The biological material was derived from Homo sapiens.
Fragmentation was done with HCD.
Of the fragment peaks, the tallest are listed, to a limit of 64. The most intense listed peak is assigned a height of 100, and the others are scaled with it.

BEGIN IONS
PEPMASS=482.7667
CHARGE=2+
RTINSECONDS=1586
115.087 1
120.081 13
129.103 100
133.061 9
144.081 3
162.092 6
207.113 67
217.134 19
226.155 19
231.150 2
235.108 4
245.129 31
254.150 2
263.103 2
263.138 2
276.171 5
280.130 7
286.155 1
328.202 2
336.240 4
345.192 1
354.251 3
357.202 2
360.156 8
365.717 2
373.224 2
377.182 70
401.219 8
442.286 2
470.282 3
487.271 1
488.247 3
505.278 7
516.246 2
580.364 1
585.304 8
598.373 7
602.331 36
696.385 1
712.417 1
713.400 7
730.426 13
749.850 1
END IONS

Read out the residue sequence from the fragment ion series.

The precursor ion at m/z 482.7667 carries charge 2+, so its neutral mass is 963.519 Da.

Beginning at water plus a proton (19.018), read the y ions from the C-terminus:
y1 133.061: +114.043 = N
y2 280.130: +147.069 = F
y3 377.182: +97.052 = P
y4 505.278: +128.096 = K
y5 602.331: +97.053 = P
y6 730.426: +128.095 = K
From the final y ion to the full peptide (MH+): 234.10 = a gap that may be A + Y, or F + S, or H + P (this step gives no order)

Together the steps give [234.10 Da]KPKPFN, with each open stretch written as its mass.

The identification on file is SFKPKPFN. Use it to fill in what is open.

SF weighs 234.100, for the gap of 234.10.
Its calculated mass is 963.518 Da, and the precursor gives 963.519.

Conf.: near certain, 99%
Peak labels: {"120.081": "imm. F", "133.061": "y1", "207.113": "a2", "217.134": "internal PF-CO", "226.155": "internal KP", "235.108": "b2", "245.129": "internal PF", "263.103": "y2-NH3", "276.171": "internal FK", "280.130": "y2", "345.192": "b3-H2O", "354.251": "internal KPK", "357.202": "y6-NH3²⁺", "360.156": "y3-NH3", "365.717": "y6²⁺", "373.224": "internal FKP", "377.182": "y3", "487.271": "y4-H2O", "488.247": "y4-NH3", "505.278": "y4", "585.304": "y5-NH3", "602.331": "y5", "713.400": "y6-NH3", "730.426": "y6"}